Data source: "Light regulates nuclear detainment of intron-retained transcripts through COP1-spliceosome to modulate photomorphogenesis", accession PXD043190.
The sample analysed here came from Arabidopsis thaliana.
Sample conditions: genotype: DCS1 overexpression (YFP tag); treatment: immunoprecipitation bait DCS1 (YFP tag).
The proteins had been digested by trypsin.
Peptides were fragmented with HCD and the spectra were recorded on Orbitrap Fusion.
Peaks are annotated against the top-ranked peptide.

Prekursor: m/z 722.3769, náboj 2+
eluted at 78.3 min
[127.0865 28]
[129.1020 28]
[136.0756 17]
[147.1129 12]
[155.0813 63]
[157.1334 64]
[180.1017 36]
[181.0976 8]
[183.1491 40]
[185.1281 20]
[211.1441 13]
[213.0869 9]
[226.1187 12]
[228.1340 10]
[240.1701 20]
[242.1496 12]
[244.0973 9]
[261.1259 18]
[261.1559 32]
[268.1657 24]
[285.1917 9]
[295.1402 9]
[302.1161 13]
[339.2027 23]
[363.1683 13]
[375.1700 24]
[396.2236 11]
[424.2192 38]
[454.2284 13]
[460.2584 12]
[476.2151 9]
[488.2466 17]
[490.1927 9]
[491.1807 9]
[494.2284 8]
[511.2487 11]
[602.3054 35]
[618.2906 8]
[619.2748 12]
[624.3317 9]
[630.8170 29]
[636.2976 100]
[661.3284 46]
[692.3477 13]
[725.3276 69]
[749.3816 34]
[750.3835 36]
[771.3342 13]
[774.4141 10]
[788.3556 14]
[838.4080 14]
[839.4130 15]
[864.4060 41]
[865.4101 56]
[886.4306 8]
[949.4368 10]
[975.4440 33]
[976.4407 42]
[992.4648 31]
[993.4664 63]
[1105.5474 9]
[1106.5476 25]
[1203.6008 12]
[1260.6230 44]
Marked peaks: 147.1129 [y1 +K] | 261.1559 [y2 +N] | 424.2192 [y3 +Y] | 636.2976 [y5 +PD] | 749.3816 [y6 +L] | 864.4060 [y7 +D] | 992.4648 [y8 +Q] | 1105.5474 [y9 +I] | 185.1281 [b2 +AI] | 242.1496 [b3 +G] | 339.2027 [b4 +P] | 129.1020 [y1-H2O] | 618.2906 [y5-H2O] | 619.2748 [y5-NH3] | 975.4440 [y8-NH3] | 157.1334 [a2] | 268.1657 [IGP internal] | 396.2236 [GPIQ internal] | 454.2284 [PIQD internal] | 490.1927 [PDYN internal] | 136.0756 [imm(Y)]
Suggested sequence: AIGPIQDLPDYNK (0.99)
Chemical formula: C65H102N16O21
Monoisotopic mass: 1442.7405 Da
Intensity explained: 37%
Specificity: one end was not made by the enzyme
Order not shown by the fragments: A1-I2, P9-D10